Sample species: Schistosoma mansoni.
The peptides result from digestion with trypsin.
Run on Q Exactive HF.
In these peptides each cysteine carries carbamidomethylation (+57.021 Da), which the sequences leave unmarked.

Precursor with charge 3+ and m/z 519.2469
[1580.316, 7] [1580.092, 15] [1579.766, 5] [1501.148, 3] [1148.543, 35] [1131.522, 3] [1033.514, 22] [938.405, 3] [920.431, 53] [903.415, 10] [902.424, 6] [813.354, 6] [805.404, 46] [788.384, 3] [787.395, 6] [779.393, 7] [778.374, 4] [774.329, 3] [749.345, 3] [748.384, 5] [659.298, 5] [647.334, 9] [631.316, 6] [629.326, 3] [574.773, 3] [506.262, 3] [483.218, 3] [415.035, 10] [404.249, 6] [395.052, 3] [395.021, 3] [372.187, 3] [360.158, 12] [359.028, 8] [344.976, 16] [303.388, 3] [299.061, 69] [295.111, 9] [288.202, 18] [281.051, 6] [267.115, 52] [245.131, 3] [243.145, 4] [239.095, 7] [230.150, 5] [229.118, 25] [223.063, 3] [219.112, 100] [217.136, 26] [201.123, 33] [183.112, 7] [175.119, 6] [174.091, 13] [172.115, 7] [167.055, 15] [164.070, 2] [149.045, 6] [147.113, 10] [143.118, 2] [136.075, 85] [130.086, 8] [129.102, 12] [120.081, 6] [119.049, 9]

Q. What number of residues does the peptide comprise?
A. Peptide length = 13 residues.

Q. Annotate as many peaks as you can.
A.
ion	m/z
y1	147.113
y3	404.249
y5	647.334
y6	748.384
y7	805.404
y8	920.431
y9	1033.514
y10	1148.543
y10^2+	574.773
y11^2+	631.316
b2	295.111
y1-H2O	129.102
y1-NH3	130.086
y5-H2O	629.326
y7-H2O	787.395
y7-NH3	788.384
y8-H2O	902.424
y10-NH3	1131.522
a2	267.115
int. ID-CO	201.123
int. MI-CO	217.136
int. ID	229.118
int. NK	243.145
int. MI	245.131
int. MID	360.158
int. ENK	372.187
Imm-Y	136.075

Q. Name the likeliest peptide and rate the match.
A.
* YMIDLDGTENKEK (prob. 0.99)